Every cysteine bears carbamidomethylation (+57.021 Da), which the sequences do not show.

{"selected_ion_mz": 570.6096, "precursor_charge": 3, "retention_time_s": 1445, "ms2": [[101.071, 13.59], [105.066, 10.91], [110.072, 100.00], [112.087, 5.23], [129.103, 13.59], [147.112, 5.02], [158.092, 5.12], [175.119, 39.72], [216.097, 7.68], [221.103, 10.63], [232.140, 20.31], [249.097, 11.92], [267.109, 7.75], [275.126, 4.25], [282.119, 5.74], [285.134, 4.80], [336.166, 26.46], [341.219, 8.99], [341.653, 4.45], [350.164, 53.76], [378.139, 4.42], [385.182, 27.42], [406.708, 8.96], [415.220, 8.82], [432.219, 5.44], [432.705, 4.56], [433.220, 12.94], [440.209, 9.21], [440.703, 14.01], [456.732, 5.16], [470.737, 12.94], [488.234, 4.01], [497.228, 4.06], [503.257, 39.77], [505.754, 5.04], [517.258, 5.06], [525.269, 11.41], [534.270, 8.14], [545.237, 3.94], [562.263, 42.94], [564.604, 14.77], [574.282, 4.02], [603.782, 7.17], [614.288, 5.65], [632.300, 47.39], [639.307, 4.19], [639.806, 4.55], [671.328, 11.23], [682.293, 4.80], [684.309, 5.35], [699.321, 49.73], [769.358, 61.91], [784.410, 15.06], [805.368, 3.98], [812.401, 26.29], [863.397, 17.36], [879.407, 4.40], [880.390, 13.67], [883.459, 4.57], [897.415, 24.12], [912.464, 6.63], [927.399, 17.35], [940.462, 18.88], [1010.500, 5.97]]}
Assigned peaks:
m/z 175.119: y1 +R
m/z 432.219: y3 +QE
m/z 503.257: y4 +A
m/z 632.300: y5 +E
m/z 769.358: y6 +H
m/z 385.182: y6++
m/z 897.415: y7 +Q
m/z 1010.500: y8 +L
m/z 505.754: y8++
m/z 574.282: y9++ +H
m/z 433.220: b3 +RFE
m/z 562.263: b4 +E
m/z 699.321: b5 +H
m/z 350.164: b5++
m/z 812.401: b6 +L
m/z 406.708: b6++
m/z 940.462: b7 +Q
m/z 470.737: b7++
m/z 603.782: b9++ +HE
m/z 639.307: b10++ +A
m/z 158.092: y1-NH3
m/z 614.288: y5-H2O
m/z 879.407: y7-H2O
m/z 880.390: y7-NH3
m/z 440.209: y7-H2O++
m/z 440.703: y7-NH3++
m/z 545.237: b4-NH3
m/z 682.293: b5-NH3
m/z 341.653: b5-NH3++
m/z 534.270: a4
m/z 671.328: a5
m/z 784.410: a6
m/z 912.464: a7
m/z 564.604: parent-NH3+++
m/z 249.097: int. EH-H2O
m/z 267.109: int. EH
m/z 101.071: Imm-Q
m/z 110.072: Imm-H
m/z 112.087: Imm-R-NH3
m/z 639.806: b10++ M+1
Assignment: RFEEHLQHEAQER as its M+1 isotope
Probability correct: 90%
Modified residues: none
Matched intensity: 78%
Neutral mass: 1708.807 Da (M+1 peak)
Residues the ladder does not order: R1-E3, Q11-E12

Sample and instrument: The proteins were cleaved with trypsin. For these measurements the instrument was Q Exactive HF and fragmentation was done by HCD.